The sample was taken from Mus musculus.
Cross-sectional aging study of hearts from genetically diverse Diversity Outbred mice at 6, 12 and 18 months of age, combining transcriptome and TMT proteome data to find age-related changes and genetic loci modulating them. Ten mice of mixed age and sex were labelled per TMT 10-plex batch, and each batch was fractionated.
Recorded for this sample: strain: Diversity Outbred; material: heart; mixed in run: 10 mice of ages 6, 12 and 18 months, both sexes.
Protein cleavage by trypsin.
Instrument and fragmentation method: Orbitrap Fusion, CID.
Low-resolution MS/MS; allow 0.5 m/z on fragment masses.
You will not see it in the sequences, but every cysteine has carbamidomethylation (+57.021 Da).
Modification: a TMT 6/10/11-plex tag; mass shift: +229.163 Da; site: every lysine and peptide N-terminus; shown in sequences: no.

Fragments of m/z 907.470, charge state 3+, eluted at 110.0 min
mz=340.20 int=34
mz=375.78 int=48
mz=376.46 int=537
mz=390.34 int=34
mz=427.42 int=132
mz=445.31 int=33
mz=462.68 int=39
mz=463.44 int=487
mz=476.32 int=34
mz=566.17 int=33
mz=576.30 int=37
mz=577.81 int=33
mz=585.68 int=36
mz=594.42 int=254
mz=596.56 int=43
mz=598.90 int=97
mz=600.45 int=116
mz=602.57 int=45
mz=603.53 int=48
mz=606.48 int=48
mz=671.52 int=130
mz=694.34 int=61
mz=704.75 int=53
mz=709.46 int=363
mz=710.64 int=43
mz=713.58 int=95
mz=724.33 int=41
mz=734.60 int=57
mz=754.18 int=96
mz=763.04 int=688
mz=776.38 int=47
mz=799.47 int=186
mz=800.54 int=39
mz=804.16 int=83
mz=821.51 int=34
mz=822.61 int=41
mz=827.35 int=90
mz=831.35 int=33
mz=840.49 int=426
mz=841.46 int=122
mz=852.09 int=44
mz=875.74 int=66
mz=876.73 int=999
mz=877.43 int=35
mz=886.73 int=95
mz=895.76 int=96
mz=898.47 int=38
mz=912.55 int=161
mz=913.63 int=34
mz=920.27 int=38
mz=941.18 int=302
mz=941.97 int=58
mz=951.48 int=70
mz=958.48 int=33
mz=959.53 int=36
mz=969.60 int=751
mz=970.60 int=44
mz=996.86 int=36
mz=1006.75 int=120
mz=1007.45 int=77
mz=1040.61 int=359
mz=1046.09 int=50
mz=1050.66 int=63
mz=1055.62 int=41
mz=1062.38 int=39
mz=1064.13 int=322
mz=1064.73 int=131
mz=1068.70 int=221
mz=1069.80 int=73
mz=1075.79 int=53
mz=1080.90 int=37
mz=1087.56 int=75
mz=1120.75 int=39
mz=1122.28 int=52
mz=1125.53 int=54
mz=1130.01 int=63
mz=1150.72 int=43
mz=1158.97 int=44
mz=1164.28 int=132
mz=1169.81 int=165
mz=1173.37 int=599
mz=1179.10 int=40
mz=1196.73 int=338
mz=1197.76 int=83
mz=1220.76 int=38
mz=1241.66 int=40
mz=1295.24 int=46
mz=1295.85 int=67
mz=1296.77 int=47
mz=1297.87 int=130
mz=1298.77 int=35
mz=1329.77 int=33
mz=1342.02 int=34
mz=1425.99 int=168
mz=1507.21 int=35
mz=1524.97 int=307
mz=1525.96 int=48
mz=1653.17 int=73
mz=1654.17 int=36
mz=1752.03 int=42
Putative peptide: ELQAQLQEQQVQVEMDMSK
Match probability: 0.99
Theoretical neutral mass: 2719.3926 Da; From protein: Desmin (Des, P31001); Position in protein: 248-266; Protein's organism: Mus musculus; Measured neutral mass: 2719.388 Da; Stretches of unproven order: E1-Q3
Fragment annotation:
m/z 876.73: b13^2
m/z 969.60: y6
m/z 763.04: b11^2
m/z 1173.37: b18^2
m/z 376.46: y1
m/z 463.44: y2
m/z 840.49: y5
m/z 709.46: y4
m/z 1040.61: b7
m/z 1196.73: y8
m/z 1064.13: b16^2
m/z 1524.97: b11
m/z 941.18: b14^2
m/z 594.42: y3
m/z 1068.70: y7
m/z 799.47: b5
m/z 1425.99: b10
m/z 1169.81: b8
m/z 912.55: b6
m/z 1164.28: b18-H2O^2
m/z 671.52: b4
m/z 1297.87: b9
m/z 841.46: y5 13C
m/z 1006.75: b15^2
m/z 600.45: b3
m/z 598.90: y8^2
m/z 754.18: b11-H2O^2
m/z 713.58: b10^2
m/z 827.35: b12^2
m/z 1197.76: y8 13C
m/z 1069.80: y7 13C
m/z 1295.85: y9
m/z 1050.66: y7-H2O
m/z 1525.96: b11 13C
m/z 1296.77: y9 13C
m/z 970.60: y6 13C
m/z 710.64: y4 13C
m/z 1752.03: b13
m/z 822.61: y5-H2O
m/z 800.54: b5 13C
m/z 1298.77: b9 13C
m/z 913.63: b6 13C